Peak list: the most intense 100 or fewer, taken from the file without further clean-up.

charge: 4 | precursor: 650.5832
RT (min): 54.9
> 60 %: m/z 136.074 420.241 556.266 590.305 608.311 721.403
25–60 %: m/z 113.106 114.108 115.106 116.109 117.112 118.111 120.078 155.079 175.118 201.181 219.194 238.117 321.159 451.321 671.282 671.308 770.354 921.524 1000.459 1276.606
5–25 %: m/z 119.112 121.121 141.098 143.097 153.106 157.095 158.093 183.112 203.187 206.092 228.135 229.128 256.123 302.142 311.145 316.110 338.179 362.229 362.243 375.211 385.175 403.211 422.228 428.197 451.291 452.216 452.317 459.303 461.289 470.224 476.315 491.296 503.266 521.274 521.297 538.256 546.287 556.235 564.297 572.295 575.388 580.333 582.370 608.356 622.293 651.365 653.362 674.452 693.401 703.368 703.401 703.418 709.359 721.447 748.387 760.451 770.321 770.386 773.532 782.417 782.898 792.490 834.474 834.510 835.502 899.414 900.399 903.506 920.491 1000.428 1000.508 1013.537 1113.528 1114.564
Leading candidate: (itraq8)-DTSLLSPGTFYLTEVDSMYR (confidence 0.99)
Elemental formula: C109[13C]7H179N26[15N]O38S | Calculated monoisotopic mass: 2598.2830 Da | Precursor error: +7.9 ppm | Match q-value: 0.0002 | Precursor neutral mass: 2598.304 Da | Residues whose order the peaks leave open: P7-F10, T13-E14, S17-M18
Peak labels:
* 175.118 = y1
* 338.179 = y2
* 556.266 = y4
* 671.282 = y5
* 770.354 = y6
* 1000.428 = y8
* 1113.528 = y9
* 1276.606 = y10
* 420.241 = b1
* 521.297 = b2
* 608.311 = b3
* 721.403 = b4
* 834.474 = b5
* 921.524 = b6
* 158.093 = y1-NH3
* 321.159 = y2-NH3
* 590.305 = b3-H2O
* 703.401 = b4-H2O
* 903.506 = b6-H2O
* 580.333 = a3
* 136.074 = imm. Y
* 113.106 = reporter
* 114.108 = reporter
* 115.106 = reporter
* 116.109 = reporter
* 117.112 = reporter
* 118.111 = reporter
* 119.112 = reporter
* 121.121 = reporter

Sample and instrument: Taxonomy: Arachis hypogaea. Conditions of this sample: run type: fraction series; material: shell; extract: high-pH reversed-phase peptide fraction; itraq channels: mixed treatment conditions. The proteins underwent trypsin digestion. Instrument for these spectra: TripleTOF 5600.